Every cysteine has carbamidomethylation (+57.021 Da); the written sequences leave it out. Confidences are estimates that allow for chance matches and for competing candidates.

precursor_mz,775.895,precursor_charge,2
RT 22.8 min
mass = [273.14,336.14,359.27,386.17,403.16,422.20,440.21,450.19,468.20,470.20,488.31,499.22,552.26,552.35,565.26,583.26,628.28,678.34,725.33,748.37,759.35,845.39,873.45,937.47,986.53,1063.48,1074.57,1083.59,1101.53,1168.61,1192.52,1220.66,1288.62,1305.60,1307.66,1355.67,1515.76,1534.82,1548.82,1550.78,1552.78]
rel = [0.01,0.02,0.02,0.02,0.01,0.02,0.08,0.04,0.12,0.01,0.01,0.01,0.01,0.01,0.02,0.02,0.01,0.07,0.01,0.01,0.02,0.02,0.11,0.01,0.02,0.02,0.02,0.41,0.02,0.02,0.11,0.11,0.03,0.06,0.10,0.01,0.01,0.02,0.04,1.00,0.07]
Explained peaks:
359.27	y_3 +IVK
488.31	y_4 +E
873.45	y_7 +PQC
986.53	y_8 +L
1083.59	y_9 +P
1220.66	y_10 +H
468.20	b_4
565.26	b_5 +P
678.34	b_6 +L
1063.48	b_9 +PQC
1192.52	b_10 +E
1305.60	b_11 +I
450.19	b_4-H2O
440.21	a_4
1550.78	p
403.16	int(CEI)
628.28	int(PQCEI)
725.33	int(PLPQCE)
Best hit: GWSHPLPQCEIVK [99%]
Molecular formula: C70H107N19O19S | Monoisotopic mass: 1549.7711 Da | Explained intensity: 81% | Bonds covered: 7 of 12 | Precursor neutral mass: 1549.775 Da | Specificity: one end was not made by the enzyme | Order not shown by the fragments: G1-S3, P7-C9, V12-K13

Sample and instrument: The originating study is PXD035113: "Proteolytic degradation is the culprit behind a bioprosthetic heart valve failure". Sample: Homo sapiens. The proteins underwent trypsin digestion. Measurements were performed with maXis as the instrument.